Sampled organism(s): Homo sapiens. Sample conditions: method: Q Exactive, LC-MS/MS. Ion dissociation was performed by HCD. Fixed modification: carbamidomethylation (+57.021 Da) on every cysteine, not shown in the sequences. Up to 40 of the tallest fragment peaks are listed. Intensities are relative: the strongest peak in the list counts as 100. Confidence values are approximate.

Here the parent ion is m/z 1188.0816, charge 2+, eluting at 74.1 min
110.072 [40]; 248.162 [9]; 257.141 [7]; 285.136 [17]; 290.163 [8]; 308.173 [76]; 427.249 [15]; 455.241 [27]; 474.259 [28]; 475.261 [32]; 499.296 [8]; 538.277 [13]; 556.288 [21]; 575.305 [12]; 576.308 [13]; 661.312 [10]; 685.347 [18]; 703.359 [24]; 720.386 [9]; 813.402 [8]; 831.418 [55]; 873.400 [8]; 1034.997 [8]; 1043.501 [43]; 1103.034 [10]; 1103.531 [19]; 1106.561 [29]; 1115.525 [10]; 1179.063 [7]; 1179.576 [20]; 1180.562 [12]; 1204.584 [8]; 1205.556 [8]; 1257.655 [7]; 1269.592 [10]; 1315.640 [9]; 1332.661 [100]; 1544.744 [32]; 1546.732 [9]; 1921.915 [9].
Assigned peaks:
| m/z | ion |
|---|---|
| 1332.661 | y11 |
| 308.173 | b3 |
| 831.418 | b7 |
| 1043.501 | b9 |
| 110.072 | immonium H |
| 1544.744 | y13 |
| 1106.561 | y9 |
| 455.241 | b4 |
| 703.359 | b6 |
| 556.288 | b5 |
| 1179.576 | prec-NH3^2+ |
| 1103.531 | y18^2+ M+1 |
| 685.347 | b6-H2O |
| 285.136 | int. HF |
| 427.249 | a4 |
| 538.277 | b5-H2O |
| 1103.034 | y18^2+ |
| 1269.592 | b11 |
| 1315.640 | y11-NH3 |
| 813.402 | b7-H2O |
| 290.163 | b3-H2O |
| 257.141 | int. HF-CO |
| 1179.063 | prec-H2O^2+ |
Sequences that fit:
1. VAHFTFQPDPEPREYGQTQK (prob. 90%)
Modifications: none
Chemical formula: C107H155N29O33
Precursor error: +6.1 ppm
Explained intensity: 75%
Backbone bonds with an ion: 8 of 19
Measured neutral mass: 2374.149 Da
Residues whose order the peaks leave open: V1-A2, P8-D9, P10-E11, P12-K20